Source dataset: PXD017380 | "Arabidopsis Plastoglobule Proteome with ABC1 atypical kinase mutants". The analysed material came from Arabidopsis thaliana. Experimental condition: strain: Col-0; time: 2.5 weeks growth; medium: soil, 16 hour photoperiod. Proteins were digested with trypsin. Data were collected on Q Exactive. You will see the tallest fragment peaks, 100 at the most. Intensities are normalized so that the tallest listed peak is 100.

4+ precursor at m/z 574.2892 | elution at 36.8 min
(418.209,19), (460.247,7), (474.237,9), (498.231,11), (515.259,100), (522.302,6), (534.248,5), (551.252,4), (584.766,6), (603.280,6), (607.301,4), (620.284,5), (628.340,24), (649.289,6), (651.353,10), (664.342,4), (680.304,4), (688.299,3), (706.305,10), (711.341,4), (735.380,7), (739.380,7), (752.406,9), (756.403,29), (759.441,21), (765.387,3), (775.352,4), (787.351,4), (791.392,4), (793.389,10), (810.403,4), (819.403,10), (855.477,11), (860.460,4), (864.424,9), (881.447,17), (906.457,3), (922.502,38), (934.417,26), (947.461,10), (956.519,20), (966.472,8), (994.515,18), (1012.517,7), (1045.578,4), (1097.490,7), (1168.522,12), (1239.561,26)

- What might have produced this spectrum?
  FKEEDGIDYAAVTVQLPGGER
Estimated confidence: almost certain

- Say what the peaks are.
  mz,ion
418.21,y4
498.23,y5-NH3
515.26,y5
534.25,b4
584.77,b10 2+
620.28,b11 2+
628.34,y6
649.29,b5
688.30,b6-H2O
706.31,b6
711.34,b13-H2O 2+
739.38,y7-NH3
756.40,y7
765.39,precursor 3+
791.39,a7
819.40,b7
855.48,y8
881.45,b16-H2O 2+
934.42,b8
956.52,y9
1097.49,b9
1168.52,b10
1239.56,b11

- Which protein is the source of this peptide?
  Oxygen-evolving enhancer protein 1-1, chloroplastic (PSBO1, P23321), residues 188 to 208 (not unique: other genes encoding it, 5).

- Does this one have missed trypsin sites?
  1, after K2.

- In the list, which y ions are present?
  y4, y5, y6, y7, y8 and y9.

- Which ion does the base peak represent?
  The annotation at m/z 515.259 is y5, which stands for the last 5 residues (PGGER), charge 1+.